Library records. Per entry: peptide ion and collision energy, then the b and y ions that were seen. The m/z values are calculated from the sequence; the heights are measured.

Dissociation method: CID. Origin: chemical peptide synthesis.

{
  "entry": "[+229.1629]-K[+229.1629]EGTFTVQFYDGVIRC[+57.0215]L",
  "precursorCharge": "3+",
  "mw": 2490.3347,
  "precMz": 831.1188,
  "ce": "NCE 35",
  "ions": [[292.133,10,"y2"],[358.739,80,"b2++"],[359.207,20,"y6++"],[387.250,20,"b3++"],[437.774,90,"b4++"],[448.234,100,"y3"],[498.253,10,"y8++"],[511.308,190,"b5++"],[561.318,480,"y4"],[571.787,50,"y9++"],[587.428,90,"b1"],[611.366,410,"b7++"],[635.816,20,"y10++"],[660.386,60,"y5"],[675.395,810,"b8++"],[685.350,20,"y11++"],[716.471,90,"b2"],[717.408,1000,"y6"],[735.874,60,"y12++"],[748.929,480,"b9++"],[773.492,30,"b3"],[809.408,60,"y13++"],[874.540,40,"b4"],[887.974,990,"b11++"],[916.485,130,"b12++"],[952.964,20,"y16++"],[966.019,110,"b13++"],[995.498,370,"y8"],[1021.608,60,"b5"],[1022.561,140,"b14++"],[1100.612,80,"b15++"],[1122.656,70,"b6"],[1142.566,360,"y9"],[1221.724,100,"b7"],[1270.625,190,"y10"],[1349.783,30,"b8"],[1369.693,60,"y11"],[1470.741,40,"y12"],[1617.809,30,"y13"],[1775.879,10,"y15"]]
}

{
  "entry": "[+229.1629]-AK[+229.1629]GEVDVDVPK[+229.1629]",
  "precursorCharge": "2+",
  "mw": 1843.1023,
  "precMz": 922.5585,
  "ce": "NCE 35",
  "ions": [[376.276,230,"y1"],[472.302,40,"b5++"],[473.328,540,"y2"],[529.816,40,"b6++"],[572.397,560,"y3"],[636.864,120,"b8++"],[658.465,60,"b2"],[686.398,50,"b9++"],[687.424,50,"y4"],[715.487,10,"b3"],[734.924,30,"b10++"],[772.458,60,"y10++"],[786.492,240,"y5"],[844.529,170,"b4"],[901.519,40,"y6"],[943.598,40,"b5"],[1000.588,30,"y7"],[1058.625,370,"b6"],[1129.630,10,"y8"],[1157.693,70,"b7"],[1186.652,50,"y9"],[1272.720,1000,"b8"],[1371.788,450,"b9"]]
}

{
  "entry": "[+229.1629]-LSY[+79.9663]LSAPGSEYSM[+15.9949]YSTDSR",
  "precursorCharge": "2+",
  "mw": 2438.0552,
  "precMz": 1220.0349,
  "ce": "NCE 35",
  "ions": [[343.254,30,"b1"],[377.178,20,"y3"],[430.286,40,"b2"],[478.226,20,"y4"],[565.258,90,"y5"],[627.751,10,"y10++"],[673.316,70,"b3"],[728.321,110,"y6"],[786.400,250,"b4"],[827.339,10,"y15++"],[873.432,140,"b5"],[875.356,60,"y7"],[883.881,10,"y16++"],[944.469,720,"b6"],[962.388,120,"y8"],[1041.522,20,"b7"],[1048.911,50,"y18++"],[1098.543,90,"b8"],[1125.452,190,"y9"],[1185.575,30,"b9"],[1254.494,50,"y10"],[1314.618,120,"b10"],[1341.526,50,"y11"],[1398.548,40,"y12"],[1477.681,390,"b11"],[1495.601,1000,"y13"],[1564.713,10,"b12"],[1566.638,160,"y14"],[1653.670,160,"y15"],[1711.749,30,"b13"],[1766.754,40,"y16"],[1874.812,40,"b14"]]
}

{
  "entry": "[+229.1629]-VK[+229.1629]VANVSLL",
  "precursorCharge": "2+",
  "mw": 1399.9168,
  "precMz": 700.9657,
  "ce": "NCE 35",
  "ions": [[329.239,20,"b1"],[428.805,60,"b4++"],[485.826,380,"b5++"],[535.360,470,"b6++"],[578.876,1000,"b7++"],[635.418,360,"b8++"],[686.497,20,"b2"],[785.565,30,"b3"],[856.602,30,"b4"],[970.645,30,"b5"],[1069.713,40,"b6"],[1072.693,30,"y8"],[1156.745,20,"b7"]]
}

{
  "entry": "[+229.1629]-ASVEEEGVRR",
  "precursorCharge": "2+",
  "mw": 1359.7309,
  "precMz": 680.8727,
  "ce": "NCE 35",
  "ions": [[301.207,70,"b1"],[331.220,60,"y2"],[373.200,20,"y6++"],[388.239,50,"b2"],[430.288,20,"y3"],[487.308,260,"b3"],[530.773,60,"y9++"],[593.817,590,"b9++"],[616.350,540,"b4"],[745.393,400,"y6"],[874.436,400,"y7"],[931.457,50,"b7"],[973.506,30,"y8"],[1030.525,110,"b8"],[1060.538,60,"y9"],[1186.627,1000,"b9"]]
}

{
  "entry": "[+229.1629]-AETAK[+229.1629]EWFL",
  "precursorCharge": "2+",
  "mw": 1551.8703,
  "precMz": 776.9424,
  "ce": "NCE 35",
  "ions": [[301.207,40,"b1"],[430.250,100,"b2"],[480.300,110,"b5++"],[531.298,150,"b3"],[544.821,600,"b6++"],[562.321,50,"y7++"],[602.335,60,"b4"],[626.842,20,"y8++"],[637.861,410,"b7++"],[711.395,1000,"b8++"],[951.550,60,"y5"],[959.593,20,"b5"],[1022.587,40,"y6"],[1088.635,30,"b6"],[1123.635,110,"y7"],[1252.677,60,"y8"]]
}

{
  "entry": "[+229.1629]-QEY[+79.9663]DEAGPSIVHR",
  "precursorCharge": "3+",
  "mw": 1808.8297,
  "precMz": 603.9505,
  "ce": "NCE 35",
  "ions": [[175.119,100,"y1"],[206.127,20,"y3++"],[262.669,20,"y4++"],[312.178,200,"y2"],[354.711,850,"y6++"],[358.229,140,"b1"],[383.222,1000,"y7++"],[411.246,590,"y3"],[418.741,600,"y8++"],[483.262,290,"y9++"],[487.271,320,"b2"],[524.330,440,"y4"],[540.775,220,"y10++"],[611.362,330,"y5"],[662.290,100,"y11++"],[708.415,890,"y6"],[730.301,300,"b3"],[765.437,710,"y7"],[818.366,520,"b12++"],[836.474,80,"y8"],[845.328,550,"b4"],[965.516,30,"y9"],[974.371,720,"b5"],[1045.408,670,"b6"],[1102.429,420,"b7"],[1498.666,20,"b11"]]
}